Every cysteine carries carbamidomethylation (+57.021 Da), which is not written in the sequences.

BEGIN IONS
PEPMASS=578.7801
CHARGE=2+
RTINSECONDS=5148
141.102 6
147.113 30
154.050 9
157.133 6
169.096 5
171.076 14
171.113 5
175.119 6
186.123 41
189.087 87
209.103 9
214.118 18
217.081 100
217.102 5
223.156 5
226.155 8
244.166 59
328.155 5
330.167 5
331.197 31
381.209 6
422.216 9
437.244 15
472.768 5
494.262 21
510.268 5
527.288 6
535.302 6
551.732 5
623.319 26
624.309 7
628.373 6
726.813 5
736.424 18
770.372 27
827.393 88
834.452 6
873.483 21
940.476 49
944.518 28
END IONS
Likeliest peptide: SELGFEYSPK
P(correct): 0.99
Modifications: none; Calculated monoisotopic mass: 1155.5448 Da; Backbone bonds with an ion: 7 of 9; Order not shown by the fragments: S1-E2, F5-E6
Peak identities: y_1 147.113, internal LG 171.113, a_2 189.087, b_2 217.081, y_2-H2O 226.155, y_2 244.166, b_3 330.167, y_3 331.197, y_4 494.262, y_6 770.372, y_7 827.393, y_8 940.476
Another precursor seems to contribute: NVAHILESFK [z=2] - b_2 214.118, b_4 422.216, b_5 535.302, y_6 736.424, y_7 873.483, y_8 944.518

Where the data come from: Experimental condition: organism: Bdellovibrio bacteriovorus; material: cells; extract: whole cell extract; method: Q Exactive, HCD, 120 min gradient. The digesting enzyme was trypsin. The technique used to fragment the peptides was HCD.